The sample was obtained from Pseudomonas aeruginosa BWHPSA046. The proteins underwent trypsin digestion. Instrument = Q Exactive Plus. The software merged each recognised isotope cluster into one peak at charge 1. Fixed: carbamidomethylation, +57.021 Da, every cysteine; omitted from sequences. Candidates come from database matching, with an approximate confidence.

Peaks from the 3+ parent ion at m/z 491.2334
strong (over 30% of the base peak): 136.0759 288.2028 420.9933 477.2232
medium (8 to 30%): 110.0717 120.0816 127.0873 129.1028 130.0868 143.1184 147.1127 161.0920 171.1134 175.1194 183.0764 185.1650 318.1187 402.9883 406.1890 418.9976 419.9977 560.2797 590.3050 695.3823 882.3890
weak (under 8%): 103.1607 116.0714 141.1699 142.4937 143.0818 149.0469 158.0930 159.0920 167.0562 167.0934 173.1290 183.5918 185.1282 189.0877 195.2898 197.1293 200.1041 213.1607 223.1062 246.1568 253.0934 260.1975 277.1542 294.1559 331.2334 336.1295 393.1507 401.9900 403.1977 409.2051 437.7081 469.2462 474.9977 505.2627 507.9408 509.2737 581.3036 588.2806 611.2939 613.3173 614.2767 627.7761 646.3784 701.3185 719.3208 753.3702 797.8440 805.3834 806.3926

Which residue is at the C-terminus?
Arginine (R).

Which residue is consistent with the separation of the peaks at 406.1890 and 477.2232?
Observed difference: 71.0342. Matching residue: alanine (A). Residue mass: 71.0371.

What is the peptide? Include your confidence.
KEGTDTSYLACAR 0.99

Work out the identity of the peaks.
* 136.0759 = immonium Y
* 158.0930 = y1-NH3
* 175.1194 = y1
* 246.1568 = y2
* 406.1890 = y3
* 477.2232 = y4
* 590.3050 = y5
* 614.2767 = b6-H2O
* 701.3185 = b7-H2O
* 719.3208 = b7
* 753.3702 = y6
* 882.3890 = b8

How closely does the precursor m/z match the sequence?
Compared with the calculated m/z (491.2330), the error amounts to +0.7 ppm.

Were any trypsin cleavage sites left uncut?
It contains 1, located after K1.

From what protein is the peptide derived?
Bifunctional protein PutA (putA, A0A232D4Q0), residues 386 to 398; number of other genes with the same peptide: 1.

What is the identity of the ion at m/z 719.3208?
Ion b7 is the peak at m/z 719.3208: the first 7 residues (KEGTDTS), charge 1+.